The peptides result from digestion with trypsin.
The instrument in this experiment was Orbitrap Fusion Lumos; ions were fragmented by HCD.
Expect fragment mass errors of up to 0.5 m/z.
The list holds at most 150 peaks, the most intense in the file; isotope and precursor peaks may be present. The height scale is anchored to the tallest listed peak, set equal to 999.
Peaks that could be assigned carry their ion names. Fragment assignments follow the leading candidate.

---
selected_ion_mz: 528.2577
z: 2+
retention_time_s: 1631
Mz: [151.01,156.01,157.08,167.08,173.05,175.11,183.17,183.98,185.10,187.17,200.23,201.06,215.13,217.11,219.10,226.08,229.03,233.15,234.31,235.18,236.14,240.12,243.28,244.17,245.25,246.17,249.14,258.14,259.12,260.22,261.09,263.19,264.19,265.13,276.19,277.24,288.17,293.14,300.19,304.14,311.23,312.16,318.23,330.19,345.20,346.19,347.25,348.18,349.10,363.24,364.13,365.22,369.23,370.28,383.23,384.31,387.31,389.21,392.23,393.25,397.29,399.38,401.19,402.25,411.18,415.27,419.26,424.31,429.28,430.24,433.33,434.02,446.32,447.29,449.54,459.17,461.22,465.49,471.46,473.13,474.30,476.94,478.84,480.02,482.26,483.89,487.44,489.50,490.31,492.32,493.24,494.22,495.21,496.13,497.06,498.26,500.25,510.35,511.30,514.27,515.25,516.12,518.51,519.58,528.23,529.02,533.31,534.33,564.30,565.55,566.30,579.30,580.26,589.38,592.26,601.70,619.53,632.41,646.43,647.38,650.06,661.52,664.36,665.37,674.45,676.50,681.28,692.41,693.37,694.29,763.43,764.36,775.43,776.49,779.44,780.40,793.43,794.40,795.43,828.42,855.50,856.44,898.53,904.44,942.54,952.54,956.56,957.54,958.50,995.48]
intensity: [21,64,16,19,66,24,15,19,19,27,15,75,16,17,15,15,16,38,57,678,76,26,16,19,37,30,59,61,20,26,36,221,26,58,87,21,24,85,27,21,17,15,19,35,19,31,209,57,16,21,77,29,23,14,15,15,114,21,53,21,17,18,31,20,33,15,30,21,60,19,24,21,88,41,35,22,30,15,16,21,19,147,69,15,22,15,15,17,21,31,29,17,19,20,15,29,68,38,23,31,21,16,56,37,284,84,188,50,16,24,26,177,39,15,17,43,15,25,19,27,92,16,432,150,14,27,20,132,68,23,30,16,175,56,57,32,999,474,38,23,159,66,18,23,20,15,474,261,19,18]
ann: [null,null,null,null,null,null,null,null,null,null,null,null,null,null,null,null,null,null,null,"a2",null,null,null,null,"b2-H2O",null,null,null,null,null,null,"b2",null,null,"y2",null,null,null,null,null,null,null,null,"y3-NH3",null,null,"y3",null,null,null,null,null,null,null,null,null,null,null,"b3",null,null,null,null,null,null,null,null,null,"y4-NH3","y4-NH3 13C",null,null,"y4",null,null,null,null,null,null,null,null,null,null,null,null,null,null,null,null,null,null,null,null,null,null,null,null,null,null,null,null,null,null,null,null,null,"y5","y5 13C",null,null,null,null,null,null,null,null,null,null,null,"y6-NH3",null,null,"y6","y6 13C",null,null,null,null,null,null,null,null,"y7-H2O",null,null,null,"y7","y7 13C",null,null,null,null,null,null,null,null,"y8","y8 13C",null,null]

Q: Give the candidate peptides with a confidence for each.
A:
1. VYEMSVAEK (0.99)

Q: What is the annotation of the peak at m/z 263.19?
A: m/z 263.19 = b2; the first 2 residues (VY), charge 1+.